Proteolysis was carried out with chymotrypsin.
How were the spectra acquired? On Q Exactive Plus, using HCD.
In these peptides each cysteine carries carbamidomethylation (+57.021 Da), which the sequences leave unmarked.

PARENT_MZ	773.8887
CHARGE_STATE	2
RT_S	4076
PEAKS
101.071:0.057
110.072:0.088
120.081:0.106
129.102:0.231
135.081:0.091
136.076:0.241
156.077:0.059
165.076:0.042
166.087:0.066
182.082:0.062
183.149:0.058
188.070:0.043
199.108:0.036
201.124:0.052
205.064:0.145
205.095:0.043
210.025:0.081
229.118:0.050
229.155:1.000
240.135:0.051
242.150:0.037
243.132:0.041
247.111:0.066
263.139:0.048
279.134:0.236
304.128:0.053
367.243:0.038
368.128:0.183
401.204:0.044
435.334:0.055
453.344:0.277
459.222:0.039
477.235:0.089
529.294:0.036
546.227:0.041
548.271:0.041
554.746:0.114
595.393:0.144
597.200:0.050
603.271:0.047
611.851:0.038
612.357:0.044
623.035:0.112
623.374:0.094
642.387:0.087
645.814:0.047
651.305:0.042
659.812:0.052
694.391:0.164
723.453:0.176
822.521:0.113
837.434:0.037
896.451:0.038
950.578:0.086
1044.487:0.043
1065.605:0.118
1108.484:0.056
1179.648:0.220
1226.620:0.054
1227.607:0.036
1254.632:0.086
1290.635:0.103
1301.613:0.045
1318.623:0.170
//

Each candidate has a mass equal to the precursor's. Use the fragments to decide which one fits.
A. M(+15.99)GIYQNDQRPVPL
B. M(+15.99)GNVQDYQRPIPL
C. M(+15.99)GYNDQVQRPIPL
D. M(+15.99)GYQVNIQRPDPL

C: M(+15.99)GYNDQVQRPIPL. Matched b and y fragment ions: 4 for A, 10 for B, 15 for C and 6 for D.

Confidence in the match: confident
Ion assignments:
y2	229.16
y5	595.39
y6	723.45
y7	822.52
y8	950.58
y9	1065.61
y10	1179.65
b2	205.06
b3	368.13
b5	597.20
b9	1108.48
b9(2+)	554.75
b10(2+)	603.27
b11	1318.62
b11(2+)	659.81
b3-CH4SO	304.13
b9-CH4SO	1044.49
b11-NH3(2+)	651.31
a11	1290.64
int RPI	367.24
Q immonium	101.07
Y immonium	136.08